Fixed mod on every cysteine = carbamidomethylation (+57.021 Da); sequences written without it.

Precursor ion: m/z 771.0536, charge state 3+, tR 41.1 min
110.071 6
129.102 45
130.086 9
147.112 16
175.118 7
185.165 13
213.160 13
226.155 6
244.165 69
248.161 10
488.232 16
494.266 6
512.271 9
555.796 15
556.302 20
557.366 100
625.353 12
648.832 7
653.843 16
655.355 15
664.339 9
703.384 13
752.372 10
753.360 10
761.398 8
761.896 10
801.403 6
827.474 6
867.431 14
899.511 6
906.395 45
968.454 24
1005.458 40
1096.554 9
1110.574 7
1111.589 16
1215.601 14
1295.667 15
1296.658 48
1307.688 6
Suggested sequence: AAFERESDVPLKSEEFEVTK
Estimated probability: 90%
Lower-ranked matches: none close
Chemical formula: C102H159N25O36 | Monoisotopic mass: 2310.1380 Da | Mass error: +0.4 ppm | Matched intensity: 35% | Bonds covered: 7 of 19 | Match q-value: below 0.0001 | Protein match: Myeloid-derived growth factor (Mydgf, Q9CPT4) | Protein positions: 119-138 | Organism: Mus musculus | Measured neutral mass: 2310.139 Da
Peak annotations: 147.112 y_1, 248.161 y_2, 752.372 y_6, 968.454 y_8, 1096.554 y_9, 653.843 y_11(2+), 703.384 y_12(2+), 906.395 b_8, 1005.458 b_9, 1215.601 b_11, 129.102 y_1-H2O, 130.086 y_1-NH3

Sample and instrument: The study covers Homo sapiens and Mus musculus. Sample details: strain: C57BL/6; material: cerebellum; genotype: Sacs knockout; extract: whole tissue lysate (8 M urea); method: Orbitrap Exploris 480. Digestion enzyme: trypsin. The technique used to fragment the peptides was HCD.